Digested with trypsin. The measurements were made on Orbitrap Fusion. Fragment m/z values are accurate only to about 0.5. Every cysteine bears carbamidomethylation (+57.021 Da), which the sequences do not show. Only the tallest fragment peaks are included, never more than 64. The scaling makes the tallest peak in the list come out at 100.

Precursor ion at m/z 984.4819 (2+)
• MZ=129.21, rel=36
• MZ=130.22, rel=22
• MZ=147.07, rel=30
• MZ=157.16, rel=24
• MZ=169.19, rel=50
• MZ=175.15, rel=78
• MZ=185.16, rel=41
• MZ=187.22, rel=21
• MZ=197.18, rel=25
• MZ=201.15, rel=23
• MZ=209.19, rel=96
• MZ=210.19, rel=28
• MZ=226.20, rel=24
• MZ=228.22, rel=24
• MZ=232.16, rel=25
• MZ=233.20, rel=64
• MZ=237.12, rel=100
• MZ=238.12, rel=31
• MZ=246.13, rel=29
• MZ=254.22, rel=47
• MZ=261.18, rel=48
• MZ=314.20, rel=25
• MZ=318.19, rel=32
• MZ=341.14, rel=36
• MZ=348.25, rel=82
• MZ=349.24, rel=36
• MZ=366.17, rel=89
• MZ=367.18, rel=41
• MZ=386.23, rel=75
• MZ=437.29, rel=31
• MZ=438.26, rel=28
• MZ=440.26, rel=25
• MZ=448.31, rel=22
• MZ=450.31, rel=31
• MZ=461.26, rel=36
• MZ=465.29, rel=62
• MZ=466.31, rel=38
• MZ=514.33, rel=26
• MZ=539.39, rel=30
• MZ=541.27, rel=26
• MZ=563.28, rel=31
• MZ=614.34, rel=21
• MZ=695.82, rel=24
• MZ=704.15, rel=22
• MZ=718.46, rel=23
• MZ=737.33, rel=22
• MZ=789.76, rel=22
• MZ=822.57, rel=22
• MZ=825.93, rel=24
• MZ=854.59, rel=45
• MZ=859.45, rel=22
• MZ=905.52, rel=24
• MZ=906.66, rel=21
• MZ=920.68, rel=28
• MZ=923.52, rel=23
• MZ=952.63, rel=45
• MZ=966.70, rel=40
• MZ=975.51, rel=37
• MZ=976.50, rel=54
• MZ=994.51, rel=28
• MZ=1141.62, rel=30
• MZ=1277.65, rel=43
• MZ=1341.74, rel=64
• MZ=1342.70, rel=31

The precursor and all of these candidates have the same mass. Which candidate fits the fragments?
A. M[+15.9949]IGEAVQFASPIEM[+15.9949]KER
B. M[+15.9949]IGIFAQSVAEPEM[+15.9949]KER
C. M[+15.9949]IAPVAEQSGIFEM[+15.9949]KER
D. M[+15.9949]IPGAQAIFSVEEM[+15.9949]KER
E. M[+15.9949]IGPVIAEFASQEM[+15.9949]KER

M[+15.9949]IGPVIAEFASQEM[+15.9949]KER (E). Matched b and y ion counts: 5 for A, 6 for B, 3 for C, 4 for D and 10 for E.

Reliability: 99%
Interpreted peaks:
y1-H2O: 157.16
y1: 175.15
a2: 233.20
b2: 261.18
b3: 318.19
b5: 514.33
y14++: 825.93
y15++: 854.59
y7-H2O: 905.52
y7: 923.52
p-H2O++: 975.51
y8: 994.51
y9: 1141.62
y11: 1341.74
y11 13C: 1342.70